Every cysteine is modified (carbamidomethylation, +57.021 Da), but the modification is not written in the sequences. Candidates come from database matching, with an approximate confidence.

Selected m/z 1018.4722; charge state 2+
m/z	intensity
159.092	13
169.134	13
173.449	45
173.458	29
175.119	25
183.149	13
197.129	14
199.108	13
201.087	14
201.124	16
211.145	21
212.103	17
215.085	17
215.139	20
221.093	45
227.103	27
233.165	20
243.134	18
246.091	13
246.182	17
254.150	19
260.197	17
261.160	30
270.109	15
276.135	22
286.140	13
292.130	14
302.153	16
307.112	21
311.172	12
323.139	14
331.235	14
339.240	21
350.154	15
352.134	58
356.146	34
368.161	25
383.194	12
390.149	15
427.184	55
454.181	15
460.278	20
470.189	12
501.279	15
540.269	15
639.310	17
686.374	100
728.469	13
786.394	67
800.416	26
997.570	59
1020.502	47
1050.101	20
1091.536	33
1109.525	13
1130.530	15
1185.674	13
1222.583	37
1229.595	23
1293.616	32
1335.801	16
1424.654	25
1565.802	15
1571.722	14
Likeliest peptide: YGMIFMAMAGYNPEEAIK (99%)
PTMs: none | Elemental formula: C92H138N20O26S3 | Calculated monoisotopic mass: 2034.9253 Da | Intensity explained: 41% | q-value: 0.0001 | From protein: Peptidase, M48 family (HMPREF0397_1925, D5RFE0) | Precursor neutral mass: 2034.930 Da
Fragment ions:
686.374: y6+
352.134: b3+
427.184: PEEA internal
1020.502: y9+
221.093: b2+
1222.583: y11+
356.146: PEE internal
1091.536: y10+
1293.616: y12+
800.416: y7+
1424.654: y13+
460.278: y4+
260.197: y2+
302.153: GMI internal
350.154: FMA internal
540.269: PEEAI internal
331.235: y3+
1571.722: y14+
292.130: AGY internal
470.189: NPEE internal

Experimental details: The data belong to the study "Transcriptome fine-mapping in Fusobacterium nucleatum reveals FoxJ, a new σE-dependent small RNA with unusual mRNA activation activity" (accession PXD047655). Sample from Fusobacterium nucleatum subsp. nucleatum ATCC 23726. Enzyme: trypsin. Mass spectrometer Orbitrap Fusion, fragmentation HCD.